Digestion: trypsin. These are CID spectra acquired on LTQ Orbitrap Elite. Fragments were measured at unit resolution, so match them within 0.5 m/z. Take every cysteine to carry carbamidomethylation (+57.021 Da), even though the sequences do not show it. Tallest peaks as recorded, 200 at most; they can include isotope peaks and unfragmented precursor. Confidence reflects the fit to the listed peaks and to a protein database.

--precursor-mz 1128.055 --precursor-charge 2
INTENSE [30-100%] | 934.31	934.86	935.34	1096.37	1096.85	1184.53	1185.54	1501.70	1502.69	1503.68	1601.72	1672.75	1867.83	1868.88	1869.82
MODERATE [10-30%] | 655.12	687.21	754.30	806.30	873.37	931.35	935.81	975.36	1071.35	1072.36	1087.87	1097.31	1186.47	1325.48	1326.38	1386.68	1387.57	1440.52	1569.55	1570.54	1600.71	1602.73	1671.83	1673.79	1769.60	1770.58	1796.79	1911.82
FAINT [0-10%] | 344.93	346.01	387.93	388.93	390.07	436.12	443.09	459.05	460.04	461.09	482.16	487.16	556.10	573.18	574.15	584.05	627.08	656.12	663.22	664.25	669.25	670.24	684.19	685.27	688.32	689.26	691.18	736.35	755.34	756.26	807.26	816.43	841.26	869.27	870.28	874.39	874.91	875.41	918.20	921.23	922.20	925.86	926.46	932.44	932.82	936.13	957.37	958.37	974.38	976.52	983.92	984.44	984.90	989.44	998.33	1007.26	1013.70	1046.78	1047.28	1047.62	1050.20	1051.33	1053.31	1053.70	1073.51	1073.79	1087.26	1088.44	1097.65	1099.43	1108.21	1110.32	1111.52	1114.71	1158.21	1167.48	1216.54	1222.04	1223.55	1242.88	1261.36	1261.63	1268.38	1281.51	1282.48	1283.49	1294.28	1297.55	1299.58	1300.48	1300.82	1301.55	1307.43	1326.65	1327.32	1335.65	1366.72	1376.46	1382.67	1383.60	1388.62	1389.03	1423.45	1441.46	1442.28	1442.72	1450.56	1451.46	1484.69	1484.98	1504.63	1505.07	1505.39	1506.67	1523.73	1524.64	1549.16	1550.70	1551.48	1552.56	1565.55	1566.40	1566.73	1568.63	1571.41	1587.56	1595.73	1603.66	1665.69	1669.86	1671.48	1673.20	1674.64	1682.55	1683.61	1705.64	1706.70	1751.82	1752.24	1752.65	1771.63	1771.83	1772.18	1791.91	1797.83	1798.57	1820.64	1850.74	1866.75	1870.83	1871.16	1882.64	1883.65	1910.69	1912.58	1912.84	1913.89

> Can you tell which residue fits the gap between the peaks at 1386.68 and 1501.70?
Spacing 115.02 -> aspartate (D), residue mass 115.03.

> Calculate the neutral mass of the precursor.
The calculation (m/z − 1.00728) × 2 returns 2254.095 Da.

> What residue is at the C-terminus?
K = lysine.

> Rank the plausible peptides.
AGCVPVAVDSDPLTWNIDPTK
Confidence: 99%

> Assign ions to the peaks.
460.04 -> y4+; 573.18 -> y5+; 687.21 -> y6+; 873.37 -> y7+; 974.38 -> y8+; 1184.53 -> y10+; 1299.58 -> y11+; 1386.68 -> y12+; 1501.70 -> y13+; 1600.71 -> y14+; 1671.83 -> y15+; 1867.83 -> y17+; 934.86 -> y17++; 655.12 -> b7+; 754.30 -> b8+; 869.27 -> b9+; 1071.35 -> b11+; 1382.67 -> b14+; 1568.63 -> b15+; 1682.55 -> b16+; 1910.69 -> b18+; 736.35 -> b8-H2O+; 1053.31 -> b11-H2O+; 1550.70 -> b15-H2O+; 1665.69 -> b16-NH3+; 461.09 -> y4+ isotope; 656.12 -> b7+ isotope; 688.32 -> y6+ isotope; 755.34 -> b8+ isotope; 870.28 -> b9+ isotope; 874.39 -> y7+ isotope; 1300.48 -> y11+ isotope; 1383.60 -> b14+ isotope; 1387.57 -> y12+ isotope; 1683.61 -> b16+ isotope

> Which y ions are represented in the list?
y4, y5, y6, y7, y8, y10, y11, y12, y13, y14, y15 and y17.

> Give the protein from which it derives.
Aminotransferase DegT (BMW22_17565, A0A1L3ZC41, Rhizobium leguminosarum), residues 91 to 111 (not unique: other genes encoding it, 1).

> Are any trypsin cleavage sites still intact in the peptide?
Missed sites: 0.

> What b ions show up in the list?
b7, b8, b9, b11, b14, b15, b16 and b18.